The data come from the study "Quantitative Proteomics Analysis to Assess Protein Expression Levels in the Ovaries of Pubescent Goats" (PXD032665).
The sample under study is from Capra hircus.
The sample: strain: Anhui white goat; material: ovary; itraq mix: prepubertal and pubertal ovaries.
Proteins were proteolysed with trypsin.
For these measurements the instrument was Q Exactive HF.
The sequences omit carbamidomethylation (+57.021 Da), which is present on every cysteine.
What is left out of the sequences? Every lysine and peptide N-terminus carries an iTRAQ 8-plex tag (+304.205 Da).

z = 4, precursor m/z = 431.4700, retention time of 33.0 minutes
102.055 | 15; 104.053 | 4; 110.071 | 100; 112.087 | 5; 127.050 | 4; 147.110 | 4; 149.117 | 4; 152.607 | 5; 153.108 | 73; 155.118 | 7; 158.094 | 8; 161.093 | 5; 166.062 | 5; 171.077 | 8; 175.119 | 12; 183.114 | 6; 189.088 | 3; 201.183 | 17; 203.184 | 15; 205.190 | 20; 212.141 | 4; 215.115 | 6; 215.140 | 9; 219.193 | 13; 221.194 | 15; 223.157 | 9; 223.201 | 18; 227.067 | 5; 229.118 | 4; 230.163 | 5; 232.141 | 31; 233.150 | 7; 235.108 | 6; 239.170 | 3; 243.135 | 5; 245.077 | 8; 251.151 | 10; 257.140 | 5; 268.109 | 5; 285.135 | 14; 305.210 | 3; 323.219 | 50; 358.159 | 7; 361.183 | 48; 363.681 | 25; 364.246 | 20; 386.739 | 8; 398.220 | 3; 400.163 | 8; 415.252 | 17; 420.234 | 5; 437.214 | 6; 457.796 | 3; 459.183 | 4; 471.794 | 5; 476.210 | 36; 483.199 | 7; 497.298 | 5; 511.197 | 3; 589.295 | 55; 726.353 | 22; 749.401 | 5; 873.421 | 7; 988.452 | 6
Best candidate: TSLEDFHLDEGR
Chance of being right: 99%
Other possibilities: none
Calculated monoisotopic mass: 1721.8527 Da
Error: -1.1 ppm
Matched intensity: 55%
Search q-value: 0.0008
Precursor neutral mass: 1721.851 Da
Stretches of unproven order: T1-E4
Peaks accounted for:
102.055 | 15 imm E; 104.053 | 4 unassigned; 110.071 | 100 imm H; 112.087 | 5 imm R-NH3; 127.050 | 4 unassigned; 147.110 | 4 unassigned; 149.117 | 4 unassigned; 152.607 | 5 unassigned; 153.108 | 73 unassigned; 155.118 | 7 unassigned; 158.094 | 8 y1-NH3; 161.093 | 5 unassigned; 166.062 | 5 unassigned; 171.077 | 8 unassigned; 175.119 | 12 y1; 183.114 | 6 unassigned; 189.088 | 3 unassigned; 201.183 | 17 unassigned; 203.184 | 15 unassigned; 205.190 | 20 unassigned; 212.141 | 4 unassigned; 215.115 | 6 y2-NH3; 215.140 | 9 internal-LE-CO; 219.193 | 13 unassigned; 221.194 | 15 unassigned; 223.157 | 9 internal-HL-CO; 223.201 | 18 unassigned; 227.067 | 5 internal-ED-H2O; 229.118 | 4 internal-LD; 230.163 | 5 unassigned; 232.141 | 31 y2; 233.150 | 7 unassigned; 235.108 | 6 unassigned; 239.170 | 3 unassigned; 243.135 | 5 internal-LE; 245.077 | 8 internal-ED; 251.151 | 10 internal-HL; 257.140 | 5 internal-FH-CO; 268.109 | 5 unassigned; 285.135 | 14 internal-FH; 305.210 | 3 unassigned; 323.219 | 50 unassigned; 358.159 | 7 internal-LED; 361.183 | 48 y3; 363.681 | 25 y6++; 364.246 | 20 unassigned; 386.739 | 8 unassigned; 398.220 | 3 internal-FHL; 400.163 | 8 internal-DFH; 415.252 | 17 unassigned; 420.234 | 5 unassigned; 437.214 | 6 y7++; 457.796 | 3 unassigned; 459.183 | 4 y4-NH3; 471.794 | 5 unassigned; 476.210 | 36 y4; 483.199 | 7 unassigned; 497.298 | 5 unassigned; 511.197 | 3 unassigned; 589.295 | 55 y5; 726.353 | 22 y6; 749.401 | 5 unassigned; 873.421 | 7 y7; 988.452 | 6 y8